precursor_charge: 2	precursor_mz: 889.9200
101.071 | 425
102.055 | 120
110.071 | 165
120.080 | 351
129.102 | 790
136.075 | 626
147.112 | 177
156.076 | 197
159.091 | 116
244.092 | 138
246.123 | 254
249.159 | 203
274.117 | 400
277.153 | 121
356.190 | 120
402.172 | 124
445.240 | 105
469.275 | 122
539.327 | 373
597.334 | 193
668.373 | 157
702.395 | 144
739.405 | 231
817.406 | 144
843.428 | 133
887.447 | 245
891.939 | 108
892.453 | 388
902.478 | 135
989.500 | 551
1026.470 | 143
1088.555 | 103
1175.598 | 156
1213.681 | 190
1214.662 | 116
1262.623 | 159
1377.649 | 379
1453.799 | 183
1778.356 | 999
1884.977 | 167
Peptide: SWQDSSVSYAAGALTVH
ID confidence: confident, 99%
Other possibilities: nothing close
Elemental formula: C78H115N21O27
Mass error: -0.9 ppm
Matched intensity: 48%
Species: Mus musculus
Annotation: 136.075 immonium Y | 989.500 y10 | 101.071 immonium Q | 274.117 b2 | 1377.649 y14 | 246.123 a2 | 739.405 y8 | 156.076 y1 | 597.334 y6 | 110.071 immonium H | 1262.623 y13 | 668.373 y7 | 1175.598 y12 | 244.092 internal-QD | 902.478 y9 | 402.172 b3 | 469.275 y4 | 356.190 y3 | 159.091 immonium W | 1088.555 y11

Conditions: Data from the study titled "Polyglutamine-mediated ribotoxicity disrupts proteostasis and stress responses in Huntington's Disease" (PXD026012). Species in the dataset: Homo sapiens and Mus musculus. The sample: method: HCD, Orbitrap MS/MS peak list (MaxQuant). Enzymatic digestion was performed using trypsin. Charge deconvolution was applied to those fragments whose charge was readable.